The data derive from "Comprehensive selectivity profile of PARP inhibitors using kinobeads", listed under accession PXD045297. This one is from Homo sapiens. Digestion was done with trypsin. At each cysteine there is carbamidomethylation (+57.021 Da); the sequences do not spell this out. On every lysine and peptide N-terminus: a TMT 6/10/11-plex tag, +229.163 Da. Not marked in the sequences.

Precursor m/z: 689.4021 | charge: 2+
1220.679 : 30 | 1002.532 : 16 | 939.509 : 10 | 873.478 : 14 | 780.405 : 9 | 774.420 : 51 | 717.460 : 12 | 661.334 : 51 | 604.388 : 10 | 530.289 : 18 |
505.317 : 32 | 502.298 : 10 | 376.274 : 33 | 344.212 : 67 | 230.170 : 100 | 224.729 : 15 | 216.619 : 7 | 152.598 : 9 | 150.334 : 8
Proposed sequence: NWMLVEK
Assignment confidence: secure
Close rivals: none
Modifications: only the fixed ones
Theoretical neutral mass: 1376.7892 Da
Mass error: +0.3 ppm
Share of listed intensity explained: 83%
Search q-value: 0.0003
Species: Homo sapiens
Stretches of unproven order: none
Labelled peaks: whole tag at 230.170, b1 at 344.212, b3 at 661.334, b4 at 774.420, y1 at 376.274, y2 at 505.317, b2 at 530.289, b6 at 1002.532, b5 at 873.478, y4 at 717.460, a2 at 502.298, y3 at 604.388